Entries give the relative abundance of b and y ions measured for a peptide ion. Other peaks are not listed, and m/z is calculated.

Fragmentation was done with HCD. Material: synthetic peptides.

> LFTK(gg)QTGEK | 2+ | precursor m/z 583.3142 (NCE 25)
(147.113) 110 [y1]
(261.160) 320 [b2]
(333.177) 60 [y3]
(362.207) 60 [b3]
(434.225) 120 [y4]
(453.238) 590 [y7++]
(526.772) 490 [y8++]
(562.283) 160 [y5]
(604.345) 40 [b4]
(804.421) 210 [y6]
(833.452) 70 [b6]
(905.469) 1000 [y7]
(1019.516) 60 [b8]
(1052.537) 110 [y8]

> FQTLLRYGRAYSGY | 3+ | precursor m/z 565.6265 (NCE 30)
(276.134) 120 [b2]
(377.182) 10 [b3]
(546.765) 10 [y9++]
(603.307) 40 [y10++]
(659.849) 90 [y11++]
(710.373) 1000 [y12++]
(757.399) 20 [b13++]
(774.402) 300 [y13++]
(936.421) 10 [y8]

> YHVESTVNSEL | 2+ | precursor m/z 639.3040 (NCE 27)
(132.102) 534 [y1]
(261.145) 284 [y2]
(301.130) 352 [b2]
(348.177) 273 [y3]
(400.198) 307 [b3]
(465.719) 239 [b8++]
(509.235) 670 [b9++]
(529.241) 261 [b4]
(616.273) 216 [b5]
(717.320) 557 [b6]
(816.389) 966 [b7]
(930.432) 1000 [b8]
(1017.464) 568 [b9]
(1146.506) 545 [b10]

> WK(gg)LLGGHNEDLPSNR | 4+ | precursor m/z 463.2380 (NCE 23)
(237.127) 390 [y4++]
(289.162) 20 [y2]
(376.194) 150 [y3]
(422.207) 60 [b10+++]
(429.224) 30 [b2]
(473.247) 580 [y4]
(510.772) 20 [b8++]
(542.309) 30 [b3]
(575.294) 30 [b9++]
(586.331) 10 [y5]
(598.276) 40 [y11++]
(632.807) 1000 [b10++]
(654.818) 10 [y12++]
(689.349) 260 [b11++]

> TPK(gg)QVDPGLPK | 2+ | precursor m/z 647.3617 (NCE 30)
(147.113) 50 [y1]
(199.108) 40 [b2]
(244.166) 860 [y2]
(357.250) 30 [y3]
(414.271) 20 [y4]
(441.246) 180 [b3]
(469.241) 20 [b8++]
(511.324) 1000 [y5]
(525.783) 20 [b9++]
(548.311) 110 [y9++]
(569.304) 80 [b4]
(596.838) 290 [y10++]
(626.351) 60 [y6]
(668.373) 70 [b5]
(725.419) 80 [y7]
(783.400) 440 [b6]
(853.478) 120 [y8]
(937.474) 40 [b8]
(1050.558) 270 [b9]
(1095.616) 70 [y9]

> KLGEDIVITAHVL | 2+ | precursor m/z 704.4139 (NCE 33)
(132.102) 47 [y1]
(231.170) 187 [y2]
(242.186) 187 [b2]
(299.208) 47 [b3]
(368.229) 593 [y3]
(378.219) 47 [b7++]
(428.250) 78 [b4]
(434.761) 16 [b8++]
(439.266) 141 [y4]
(485.284) 109 [b9++]
(540.314) 234 [y5]
(543.277) 203 [b5]
(589.332) 1000 [b11++]
(638.867) 266 [b12++]
(653.398) 156 [y6]
(656.361) 219 [b6]
(752.466) 109 [y7]
(755.430) 344 [b7]
(865.551) 47 [y8]
(868.514) 219 [b8]
(969.562) 141 [b9]
(980.578) 47 [y9]
(1040.599) 953 [b10]
(1166.642) 172 [y11]
(1177.658) 62 [b11]
(1279.726) 47 [y12]

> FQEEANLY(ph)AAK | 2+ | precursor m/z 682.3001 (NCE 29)
(147.113) 110 [y1]
(218.150) 70 [y2]
(276.134) 880 [b2]
(289.187) 140 [y3]
(405.177) 210 [b3]
(532.217) 330 [y4]
(534.219) 50 [b4]
(544.737) 10 [y9++]
(605.257) 20 [b5]
(608.766) 90 [y10++]
(645.301) 200 [y5]
(759.344) 380 [y6]
(830.381) 520 [y7]
(832.384) 20 [b7]
(959.423) 390 [y8]
(1088.466) 1000 [y9]

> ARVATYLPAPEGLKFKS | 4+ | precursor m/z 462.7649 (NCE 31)
(106.050) 30 [y1]
(228.146) 10 [b2]
(234.145) 40 [y2]
(331.685) 20 [b6++]
(340.211) 20 [y6++]
(358.538) 290 [y10+++]
(381.213) 40 [y3]
(396.233) 10 [y11+++]
(398.251) 30 [b4]
(436.753) 10 [b8++]
(453.258) 950 [y8++]
(488.777) 140 [y9++]
(499.299) 220 [b5]
(509.308) 40 [y4]
(537.303) 510 [y10++]
(593.845) 30 [y11++]
(662.362) 1000 [b6]
(679.414) 90 [y6]
(775.446) 100 [b7]
(808.456) 50 [y7]
(905.509) 300 [y8]
(976.546) 40 [y9]